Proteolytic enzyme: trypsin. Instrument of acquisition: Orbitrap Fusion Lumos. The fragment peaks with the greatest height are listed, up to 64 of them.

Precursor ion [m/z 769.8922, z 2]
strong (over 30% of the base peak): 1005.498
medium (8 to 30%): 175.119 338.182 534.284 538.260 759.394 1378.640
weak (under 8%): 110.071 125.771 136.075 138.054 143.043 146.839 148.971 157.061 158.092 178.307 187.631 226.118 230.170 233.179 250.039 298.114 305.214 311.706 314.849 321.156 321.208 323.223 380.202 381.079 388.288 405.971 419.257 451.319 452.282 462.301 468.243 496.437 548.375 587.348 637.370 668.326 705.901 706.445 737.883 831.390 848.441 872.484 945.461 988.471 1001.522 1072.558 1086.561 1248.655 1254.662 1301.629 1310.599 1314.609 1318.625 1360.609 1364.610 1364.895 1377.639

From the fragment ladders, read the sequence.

The neutral mass is 1537.770 Da for the 2+ precursor at m/z 769.8922.

y ions read from the C-terminal end; the starting point is water plus a proton (19.018):
y1 175.119: +156.101 = R
y2 338.182: +163.063 = Y
y4 538.260: +200.078 = maybe A + E, or C + P; order not shown
y(n) 1005.498: +467.238 = an open gap
Mass difference, last y ion to MH+: 533.28 = maybe D + N, after taking off the terminal +304.21; order not shown

The b ladder begins at 1.007 (a proton) and is read from the N-terminus:
b1 419.257: +418.250 = N with the terminal +304.21
b2 534.284: +115.027 = D
b4 759.394: +225.110 = maybe P + Q; order not shown
b5 872.484: +113.090 = L/I
b6 1001.522: +129.038 = E
b7 1072.558: +71.036 = A
Remainder from the last b ion to MH+ minus water: 448.21 = an open gap

Between the cleavages of b 1072.558 and y 338.182, by the precursor mass: 129.04 = E

Reading, N- to C-terminus: (tmtpro)-ND{225.110}LEAEYR (unresolved stretches are given as masses). L is written for L/I.

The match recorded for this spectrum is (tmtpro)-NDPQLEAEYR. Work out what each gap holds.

Gap 225.110 -> PQ (225.111)
The peptide's calculated mass is 1537.770 Da.

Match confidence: 99%
What each peak is: 175.119 [y1], 338.182 [y2], 538.260 [y4], 1005.498 [y8], 419.257 [b1], 534.284 [b2], 759.394 [b4], 872.484 [b5], 1001.522 [b6], 1072.558 [b7], 158.092 [y1-NH3], 321.156 [y2-NH3], 988.471 [y8-NH3], 226.118 [int. PQ], 468.243 [int. PQLE], 668.326 [int. PQLEAE], 136.075 [Y immonium], 305.214 [tag ion]